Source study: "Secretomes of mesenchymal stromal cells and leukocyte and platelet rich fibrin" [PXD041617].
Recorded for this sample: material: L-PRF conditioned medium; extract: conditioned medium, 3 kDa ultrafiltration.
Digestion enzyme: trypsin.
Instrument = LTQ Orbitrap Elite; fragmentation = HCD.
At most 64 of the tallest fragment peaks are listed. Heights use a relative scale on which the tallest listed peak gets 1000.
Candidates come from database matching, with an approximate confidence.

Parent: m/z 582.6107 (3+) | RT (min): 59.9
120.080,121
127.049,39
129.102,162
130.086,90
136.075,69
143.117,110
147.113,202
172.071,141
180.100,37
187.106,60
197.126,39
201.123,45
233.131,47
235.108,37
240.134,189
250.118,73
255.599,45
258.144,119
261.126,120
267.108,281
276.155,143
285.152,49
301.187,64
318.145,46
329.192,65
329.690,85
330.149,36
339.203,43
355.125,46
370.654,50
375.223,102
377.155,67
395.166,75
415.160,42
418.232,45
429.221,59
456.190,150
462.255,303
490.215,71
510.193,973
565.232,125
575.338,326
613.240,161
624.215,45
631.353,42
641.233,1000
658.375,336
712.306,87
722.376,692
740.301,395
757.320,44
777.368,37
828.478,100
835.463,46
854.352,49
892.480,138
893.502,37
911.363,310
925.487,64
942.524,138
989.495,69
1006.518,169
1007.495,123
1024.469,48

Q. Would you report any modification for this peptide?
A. Yes. What should be reported: oxidation on M10.

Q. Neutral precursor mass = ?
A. 1744.810 Da. Working: subtract the proton mass 1.00728 from the m/z, then multiply by 3.

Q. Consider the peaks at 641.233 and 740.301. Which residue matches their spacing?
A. Gap: 99.068 | Match: valine (V) | Residue mass: 99.068

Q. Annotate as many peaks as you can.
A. {"147.113": "y1 +K", "276.155": "y2 +E", "375.223": "y3 +V", "462.255": "y4 +S", "575.338": "y5 +L", "722.376": "y6 +M[Oxidation]", "835.463": "y7 +I", "418.232": "y7^2+", "892.480": "y8 +G", "1006.518": "y9 +N", "267.108": "b2 +HE", "395.166": "b3 +Q", "510.193": "b4 +D", "255.599": "b4^2+", "641.233": "b5 +M", "740.301": "b6 +V", "370.654": "b6^2+", "854.352": "b7 +N", "911.363": "b8 +G", "456.190": "b8^2+", "129.102": "y1-H2O", "130.086": "y1-NH3", "258.144": "y2-H2O", "658.375": "y6-CH4SO", "828.478": "y8-CH4SO", "942.524": "y9-CH4SO", "989.495": "y9-NH3", "377.155": "b3-H2O", "613.240": "a5", "712.306": "a6", "172.071": "internal-NG", "187.106": "internal-SV", "201.123": "internal-LS", "233.131": "internal-IM[Oxidation]-CO", "261.126": "internal-IM[Oxidation]", "285.152": "internal-NGI", "318.145": "internal-GIM[Oxidation]"}

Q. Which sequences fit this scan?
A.
#1 HEQDMVNGIM[Oxidation]LSVEK: 99%